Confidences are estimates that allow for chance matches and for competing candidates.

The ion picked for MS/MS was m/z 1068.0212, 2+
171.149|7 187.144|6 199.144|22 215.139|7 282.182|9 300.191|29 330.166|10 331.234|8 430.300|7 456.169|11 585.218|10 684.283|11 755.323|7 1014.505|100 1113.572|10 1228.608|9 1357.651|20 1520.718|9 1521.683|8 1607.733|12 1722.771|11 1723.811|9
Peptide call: VVTIDSYEDVPENDEVALK
Match confidence: 0.99
PTMs: none; Molecular formula: C93H147N21O36; Monoisotopic mass: 2134.0318 Da; Matched intensity: 93%; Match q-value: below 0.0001; Measured neutral mass: 2134.028 Da; Order not shown by the fragments: P11-E15, A17-K19
Fragment assignments: y3+ 331.23, y4+ 430.30, y9+ 1014.51, y10+ 1113.57, y11+ 1228.61, y12+ 1357.65, y13+ 1520.72, y14+ 1607.73, y15+ 1722.77, b2+ 199.14, b3+ 300.19, b3-H2O+ 282.18, a2+ 171.15, internal-TI-CO 187.14, internal-TI 215.14, internal-TID 330.17, internal-PEND 456.17, internal-PENDE 585.22, internal-PENDEV 684.28

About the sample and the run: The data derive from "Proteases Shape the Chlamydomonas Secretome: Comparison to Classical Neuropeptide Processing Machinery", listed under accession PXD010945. Origin (species): Chlamydomonas reinhardtii. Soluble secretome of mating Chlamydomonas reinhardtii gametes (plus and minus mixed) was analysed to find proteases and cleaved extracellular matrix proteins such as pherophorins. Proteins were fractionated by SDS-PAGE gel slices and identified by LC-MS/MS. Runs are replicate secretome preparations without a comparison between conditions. Recorded for this sample: material: soluble secretome of mating gametes; extract: SDS-PAGE gel slice, tryptic digest. Digestion was done with trypsin. Spectra were acquired on Orbitrap Fusion.